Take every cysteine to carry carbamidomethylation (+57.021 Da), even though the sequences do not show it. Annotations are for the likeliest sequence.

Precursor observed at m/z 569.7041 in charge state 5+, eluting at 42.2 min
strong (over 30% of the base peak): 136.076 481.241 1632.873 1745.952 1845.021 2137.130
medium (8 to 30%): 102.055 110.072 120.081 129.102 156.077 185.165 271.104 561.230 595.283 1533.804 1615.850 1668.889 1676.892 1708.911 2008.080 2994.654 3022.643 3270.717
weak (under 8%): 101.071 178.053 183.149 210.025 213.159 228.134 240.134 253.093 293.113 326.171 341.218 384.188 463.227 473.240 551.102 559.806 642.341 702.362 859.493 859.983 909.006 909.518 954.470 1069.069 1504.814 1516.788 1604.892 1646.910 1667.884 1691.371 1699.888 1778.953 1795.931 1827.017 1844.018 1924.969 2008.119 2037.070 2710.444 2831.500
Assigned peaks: imm(Q) 101.07, imm(E) 102.06, imm(H) 110.07, imm(Y) 136.08, y_1 156.08, a_2 185.17, b_2 213.16, int LN 228.13, y_2-18 253.09, y_2 271.10, int YE 293.11, int PLD 326.17, b_3 341.22, y_3 384.19, y_4-18 463.23, y_4 481.24, y_5 595.28, b_18^2 1069.07, b_14-17 1615.85, b_14 1632.87, b_15 1745.95, b_16-18 1827.02, b_16 1845.02, b_17 2008.08, b_18 2137.13
Match: VLQIEKEGAIHREELVYELNPLDH
Assignment confidence: 0.99
Modifications: none
Formula: C127H202N34O40
Share of listed intensity explained: 69%
Bonds covered: 12 of 23
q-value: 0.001

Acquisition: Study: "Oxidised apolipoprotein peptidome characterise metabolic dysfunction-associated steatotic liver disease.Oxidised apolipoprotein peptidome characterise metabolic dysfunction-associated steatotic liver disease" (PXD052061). Organism(s): Homo sapiens. Conditions of this sample: material: serum. Peptides analyzed as is, no protease digest. Note that the instrument was Q Exactive.